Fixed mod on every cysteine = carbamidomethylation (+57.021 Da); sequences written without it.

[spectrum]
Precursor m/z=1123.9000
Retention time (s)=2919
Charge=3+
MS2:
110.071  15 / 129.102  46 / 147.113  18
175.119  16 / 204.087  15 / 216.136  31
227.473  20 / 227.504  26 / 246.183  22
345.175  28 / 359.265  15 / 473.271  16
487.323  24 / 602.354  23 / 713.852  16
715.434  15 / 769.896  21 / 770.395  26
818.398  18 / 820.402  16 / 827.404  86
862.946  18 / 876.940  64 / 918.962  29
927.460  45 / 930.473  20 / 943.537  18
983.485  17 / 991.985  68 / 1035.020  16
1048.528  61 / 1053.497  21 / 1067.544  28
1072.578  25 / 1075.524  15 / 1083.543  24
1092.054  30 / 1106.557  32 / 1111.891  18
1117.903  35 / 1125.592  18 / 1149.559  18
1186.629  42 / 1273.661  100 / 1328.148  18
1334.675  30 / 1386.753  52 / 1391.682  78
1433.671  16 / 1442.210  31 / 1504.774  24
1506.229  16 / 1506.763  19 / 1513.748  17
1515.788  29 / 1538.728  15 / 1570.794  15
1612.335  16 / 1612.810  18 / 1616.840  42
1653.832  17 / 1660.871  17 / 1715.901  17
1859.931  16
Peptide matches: {"KTDKPRPEDKDDLDVTELSNEDLLDQLVK selected as M+1": "fairly confident"}
Modifications: none
Calculated monoisotopic mass: 3367.6995 Da
Matched intensity: 66%
Organism: Bos taurus
Residues the ladder does not order: K1-D3, P5-D9, K10-L13, D22-L23
Assigned peaks:
* 129.102 = y1-H2O
* 147.113 = y1
* 246.183 = y2
* 345.175 = b3
* 359.265 = y3
* 473.271 = b4
* 487.323 = y4
* 602.354 = y5
* 715.434 = y6
* 769.896 = b13 2+
* 770.395 = b13 2+ 13C
* 818.398 = b14-H2O 2+
* 827.404 = b14 2+
* 876.940 = b15 2+
* 918.962 = b16-NH3 2+
* 927.460 = b16 2+
* 943.537 = y8
* 983.485 = b17-NH3 2+
* 991.985 = b17 2+
* 1048.528 = b18 2+
* 1067.544 = b9
* 1072.578 = y9
* 1083.543 = b19-NH3 2+
* 1092.054 = b19 2+
* 1117.903 = precursor-NH3 3+
* 1186.629 = y10
* 1273.661 = y11
* 1386.753 = y12
* 1391.682 = y24-NH3 2+
* 1515.788 = y13
* 1616.840 = y14
* 1653.832 = b14
* 1715.901 = y15

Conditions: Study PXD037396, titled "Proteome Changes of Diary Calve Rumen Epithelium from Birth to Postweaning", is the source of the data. The sample was obtained from Bos taurus. Enzyme used for proteolysis: trypsin. Precursors were fragmented using HCD; instrument: Q Exactive HF.